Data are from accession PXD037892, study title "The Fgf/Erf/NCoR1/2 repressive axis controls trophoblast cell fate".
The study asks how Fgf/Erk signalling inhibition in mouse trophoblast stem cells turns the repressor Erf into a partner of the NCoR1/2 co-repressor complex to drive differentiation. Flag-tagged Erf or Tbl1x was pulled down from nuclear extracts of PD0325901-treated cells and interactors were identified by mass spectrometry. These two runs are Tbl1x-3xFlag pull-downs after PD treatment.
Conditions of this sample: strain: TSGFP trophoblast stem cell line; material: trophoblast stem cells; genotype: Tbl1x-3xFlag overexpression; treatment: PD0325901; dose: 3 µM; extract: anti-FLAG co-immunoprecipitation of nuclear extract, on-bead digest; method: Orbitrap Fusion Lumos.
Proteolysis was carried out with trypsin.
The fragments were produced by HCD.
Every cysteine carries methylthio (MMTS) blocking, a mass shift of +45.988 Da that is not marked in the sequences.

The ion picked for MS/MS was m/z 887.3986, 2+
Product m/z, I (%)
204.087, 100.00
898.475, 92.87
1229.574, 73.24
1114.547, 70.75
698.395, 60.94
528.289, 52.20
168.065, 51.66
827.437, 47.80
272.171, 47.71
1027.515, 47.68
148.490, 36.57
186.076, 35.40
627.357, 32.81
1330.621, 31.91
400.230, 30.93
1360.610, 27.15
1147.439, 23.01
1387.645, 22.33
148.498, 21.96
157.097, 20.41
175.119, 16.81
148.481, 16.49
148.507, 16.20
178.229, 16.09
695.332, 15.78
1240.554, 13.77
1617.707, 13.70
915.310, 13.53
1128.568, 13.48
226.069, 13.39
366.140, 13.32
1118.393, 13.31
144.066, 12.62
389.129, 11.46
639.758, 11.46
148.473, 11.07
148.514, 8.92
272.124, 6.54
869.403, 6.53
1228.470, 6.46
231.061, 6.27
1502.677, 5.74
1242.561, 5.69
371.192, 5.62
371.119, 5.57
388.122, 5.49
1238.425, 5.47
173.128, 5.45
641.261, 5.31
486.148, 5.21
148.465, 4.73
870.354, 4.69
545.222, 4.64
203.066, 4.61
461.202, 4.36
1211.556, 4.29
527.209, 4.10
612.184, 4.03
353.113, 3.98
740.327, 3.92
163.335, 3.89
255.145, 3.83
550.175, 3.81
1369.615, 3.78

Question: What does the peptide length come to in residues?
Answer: 17 residues long.

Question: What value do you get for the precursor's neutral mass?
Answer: By the relation M = (m/z − 1.00728) × 2, M is 1772.783 Da.

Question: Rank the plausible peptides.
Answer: GVDDGTDSEAEAVQQPR (0.99)

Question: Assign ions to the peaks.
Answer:
898.475 y8
1229.574 y11
1114.547 y10
698.395 y6
528.289 y4
827.437 y7
272.171 y2
1027.515 y9
627.357 y5
1330.621 y12
400.230 y3
1147.439 b12
1387.645 y13
157.097 b2
175.119 y1
1617.707 y15
389.129 DDGT internal
272.124 b3
231.061 DD internal
1502.677 y14
371.192 AEAV internal
545.222 b6
203.066 DS internal
1211.556 y11-H2O
527.209 b6-H2O
255.145 y2-NH3

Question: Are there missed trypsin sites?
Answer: None were missed.

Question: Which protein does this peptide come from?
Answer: Histone-lysine N-methyltransferase 2B (Kmt2b, O08550), residues 2059 to 2075; it is shared, with other genes numbering 1.

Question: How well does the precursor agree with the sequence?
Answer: The calculated m/z equals 887.3979; accordingly, the error equals +0.8 ppm.

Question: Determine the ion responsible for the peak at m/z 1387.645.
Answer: At m/z 1387.645 the ion is y13, which denotes the last 13 residues (GTDSEAEAVQQPR), charge 1+.